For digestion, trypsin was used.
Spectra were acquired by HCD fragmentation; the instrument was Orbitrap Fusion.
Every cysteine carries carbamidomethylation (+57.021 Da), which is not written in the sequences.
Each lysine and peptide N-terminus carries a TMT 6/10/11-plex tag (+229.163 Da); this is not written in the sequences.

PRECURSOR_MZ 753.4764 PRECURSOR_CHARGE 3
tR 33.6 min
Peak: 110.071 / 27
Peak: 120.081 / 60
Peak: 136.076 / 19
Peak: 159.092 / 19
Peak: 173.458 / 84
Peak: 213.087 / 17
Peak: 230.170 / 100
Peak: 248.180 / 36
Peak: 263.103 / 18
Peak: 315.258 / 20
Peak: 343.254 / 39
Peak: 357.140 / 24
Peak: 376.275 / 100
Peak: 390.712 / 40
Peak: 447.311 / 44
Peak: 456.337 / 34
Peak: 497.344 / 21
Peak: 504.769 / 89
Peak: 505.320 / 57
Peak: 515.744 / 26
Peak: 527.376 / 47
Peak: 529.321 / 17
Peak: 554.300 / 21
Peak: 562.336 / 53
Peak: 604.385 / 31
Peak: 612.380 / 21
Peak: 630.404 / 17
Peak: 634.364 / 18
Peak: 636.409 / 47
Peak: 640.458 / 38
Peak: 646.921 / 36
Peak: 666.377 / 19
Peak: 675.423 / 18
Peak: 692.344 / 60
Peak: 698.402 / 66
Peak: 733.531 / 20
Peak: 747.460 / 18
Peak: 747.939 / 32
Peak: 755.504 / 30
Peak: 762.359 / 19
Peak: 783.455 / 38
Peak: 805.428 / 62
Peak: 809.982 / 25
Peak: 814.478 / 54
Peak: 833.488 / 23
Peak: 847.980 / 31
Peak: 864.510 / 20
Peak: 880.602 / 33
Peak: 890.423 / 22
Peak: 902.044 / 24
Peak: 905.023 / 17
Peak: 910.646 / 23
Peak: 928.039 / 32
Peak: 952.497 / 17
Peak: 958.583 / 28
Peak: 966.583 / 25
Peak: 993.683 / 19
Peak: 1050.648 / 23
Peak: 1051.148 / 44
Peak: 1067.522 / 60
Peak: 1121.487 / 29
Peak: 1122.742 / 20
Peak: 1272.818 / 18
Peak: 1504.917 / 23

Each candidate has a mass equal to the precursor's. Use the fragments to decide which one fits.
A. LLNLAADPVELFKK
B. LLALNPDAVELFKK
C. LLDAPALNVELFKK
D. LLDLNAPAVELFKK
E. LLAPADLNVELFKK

Option B, LLALNPDAVELFKK. Matched b and y ions stand at 11 for A, 15 for B, 10 for C, 12 for D and 11 for E.

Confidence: secure, 99%
Fragment annotation: 120.081 Imm-F; 230.170 cleaved tag; 315.258 a_1; 343.254 b_1; 376.275 y_1; 456.337 b_2; 497.344 y_4(2+); 527.376 b_3; 640.458 b_4; 646.921 y_7(2+); 733.531 y_2; 747.460 ELFK internal; 809.982 y_10(2+); 880.602 y_3; 902.044 y_12(2+); 958.583 y_13(2+); 966.583 b_7; 993.683 y_4; 1504.917 y_9